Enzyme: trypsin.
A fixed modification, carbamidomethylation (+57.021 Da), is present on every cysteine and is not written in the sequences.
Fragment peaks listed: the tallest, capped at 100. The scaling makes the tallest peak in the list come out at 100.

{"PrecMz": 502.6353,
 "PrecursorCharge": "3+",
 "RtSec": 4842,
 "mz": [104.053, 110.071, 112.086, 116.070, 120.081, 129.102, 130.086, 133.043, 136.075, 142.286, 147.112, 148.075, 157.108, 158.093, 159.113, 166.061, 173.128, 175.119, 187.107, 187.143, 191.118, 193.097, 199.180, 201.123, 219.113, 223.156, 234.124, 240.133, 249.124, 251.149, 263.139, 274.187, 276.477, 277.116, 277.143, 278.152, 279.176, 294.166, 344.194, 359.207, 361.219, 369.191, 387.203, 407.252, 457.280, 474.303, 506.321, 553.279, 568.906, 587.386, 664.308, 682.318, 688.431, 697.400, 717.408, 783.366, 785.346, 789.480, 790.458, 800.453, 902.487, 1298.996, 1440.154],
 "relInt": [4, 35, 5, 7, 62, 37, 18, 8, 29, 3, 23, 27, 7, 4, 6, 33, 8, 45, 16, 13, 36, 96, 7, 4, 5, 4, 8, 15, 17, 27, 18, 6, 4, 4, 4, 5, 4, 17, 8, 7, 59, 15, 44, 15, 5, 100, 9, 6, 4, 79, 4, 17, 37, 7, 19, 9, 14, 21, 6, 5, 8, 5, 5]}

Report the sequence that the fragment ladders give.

Precursor m/z 502.6353, charge 3+, neutral mass 1504.884 Da.

Starting from water plus a proton (19.018), the y series reads from the C-terminus:
y1 175.119: +156.101 = R
y2 274.187: +99.068 = V
y3 361.219: +87.032 = S
y4 474.303: +113.084 = L/I
y5 587.386: +113.083 = L/I
y6 688.431: +101.045 = T
y7 789.480: +101.049 = T
The gap from the last y ion to the whole peptide (MH+) is 716.41, which corresponds to a gap that this step does not resolve

Take a proton (1.007) as the start and read the b series from the N-terminus:
b2 251.149: +250.142 = a gap consistent with H + L/I
b3 407.252: +156.103 = R
b4 506.321: +99.069 = V
b6 717.408: +211.087 = a gap consistent with N + P

The steps fix <250.142>RV<211.087>TTLLSVR, where a mass stands for residues that they leave open. Each L may be isoleucine.

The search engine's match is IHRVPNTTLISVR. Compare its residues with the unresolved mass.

250.142: IH, 250.143 by calculation
211.087: PN, 211.096 by calculation
Whole peptide: calculated 1504.884 Da, measured 1504.884.

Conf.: 99%
Assignments:
110.071: imm. H
112.086: imm. R-NH3
157.108: y1-H2O
158.093: y1-NH3
159.113: int SV-CO
173.128: int IS-CO
175.119: y1
187.107: int SV
201.123: int IS
223.156: a2
251.149: b2
274.187: y2
294.166: int HR
344.194: y3-NH3
359.207: b6 2+
361.219: y3
407.252: b3
457.280: y4-NH3
474.303: y4
506.321: b4
587.386: y5
688.431: y6
717.408: b6
789.480: y7
800.453: b7-H2O
902.487: b8-NH3